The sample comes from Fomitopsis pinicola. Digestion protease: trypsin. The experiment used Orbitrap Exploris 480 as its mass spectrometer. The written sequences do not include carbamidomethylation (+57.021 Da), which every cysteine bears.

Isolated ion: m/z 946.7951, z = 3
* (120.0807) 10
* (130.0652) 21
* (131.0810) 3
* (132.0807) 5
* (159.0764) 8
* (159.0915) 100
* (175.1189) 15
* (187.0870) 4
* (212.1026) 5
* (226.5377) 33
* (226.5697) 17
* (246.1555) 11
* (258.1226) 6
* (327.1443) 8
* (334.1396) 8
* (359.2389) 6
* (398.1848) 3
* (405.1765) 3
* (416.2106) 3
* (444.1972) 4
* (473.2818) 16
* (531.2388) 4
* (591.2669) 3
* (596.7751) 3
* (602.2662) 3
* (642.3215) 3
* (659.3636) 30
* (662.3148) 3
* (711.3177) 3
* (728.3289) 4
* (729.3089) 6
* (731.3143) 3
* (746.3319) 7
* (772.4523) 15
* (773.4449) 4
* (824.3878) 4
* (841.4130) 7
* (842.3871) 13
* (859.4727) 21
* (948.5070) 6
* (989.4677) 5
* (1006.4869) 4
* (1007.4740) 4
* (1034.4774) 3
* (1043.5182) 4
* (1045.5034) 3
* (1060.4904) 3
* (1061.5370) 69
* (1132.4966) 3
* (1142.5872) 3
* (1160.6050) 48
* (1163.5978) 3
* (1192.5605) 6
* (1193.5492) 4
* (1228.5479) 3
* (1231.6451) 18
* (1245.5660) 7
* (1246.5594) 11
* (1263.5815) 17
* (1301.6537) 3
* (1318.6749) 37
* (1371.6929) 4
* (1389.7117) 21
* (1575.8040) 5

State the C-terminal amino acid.
R, that is, arginine.

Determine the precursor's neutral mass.
2837.363 Da, obtained as 3 × (m/z − 1.00728).

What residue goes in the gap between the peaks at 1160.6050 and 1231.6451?
Observed difference: 71.0401. Matching residue: alanine (A). Residue mass: 71.0371.

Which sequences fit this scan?
LSNTDNTLFADAWASAVDSSIWNLAR (99%)

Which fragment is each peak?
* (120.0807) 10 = immonium F
* (130.0652) 21 = none
* (131.0810) 3 = int. AS-CO
* (132.0807) 5 = none
* (159.0764) 8 = int. AS
* (159.0915) 100 = immonium W
* (175.1189) 15 = y1
* (187.0870) 4 = none
* (212.1026) 5 = none
* (226.5377) 33 = none
* (226.5697) 17 = none
* (246.1555) 11 = y2
* (258.1226) 6 = int. AW
* (327.1443) 8 = none
* (334.1396) 8 = int. FAD
* (359.2389) 6 = y3
* (398.1848) 3 = none
* (405.1765) 3 = int. FADA
* (416.2106) 3 = b4
* (444.1972) 4 = none
* (473.2818) 16 = y4
* (531.2388) 4 = b5
* (591.2669) 3 = none
* (596.7751) 3 = none
* (602.2662) 3 = none
* (642.3215) 3 = none
* (659.3636) 30 = y5
* (662.3148) 3 = none
* (711.3177) 3 = none
* (728.3289) 4 = b7-H2O
* (729.3089) 6 = b7-NH3
* (731.3143) 3 = none
* (746.3319) 7 = b7
* (772.4523) 15 = y6
* (773.4449) 4 = none
* (824.3878) 4 = none
* (841.4130) 7 = b8-H2O
* (842.3871) 13 = b8-NH3
* (859.4727) 21 = y7
* (948.5070) 6 = none
* (989.4677) 5 = b9-NH3
* (1006.4869) 4 = b9
* (1007.4740) 4 = none
* (1034.4774) 3 = none
* (1043.5182) 4 = y9-H2O
* (1045.5034) 3 = none
* (1060.4904) 3 = b10-NH3
* (1061.5370) 69 = y9
* (1132.4966) 3 = none
* (1142.5872) 3 = y10-H2O
* (1160.6050) 48 = y10
* (1163.5978) 3 = none
* (1192.5605) 6 = b11
* (1193.5492) 4 = none
* (1228.5479) 3 = none
* (1231.6451) 18 = y11
* (1245.5660) 7 = b12-H2O
* (1246.5594) 11 = b12-NH3
* (1263.5815) 17 = b12
* (1301.6537) 3 = y12-NH3
* (1318.6749) 37 = y12
* (1371.6929) 4 = y13-H2O
* (1389.7117) 21 = y13
* (1575.8040) 5 = y14

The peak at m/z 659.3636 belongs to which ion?
The peak at m/z 659.3636 is assigned to y5, which represents the last 5 residues (WNLAR), charge 1+.

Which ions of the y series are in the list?
y1, y2, y3, y4, y5, y6, y7, y9, y10, y11, y12, y13 and y14.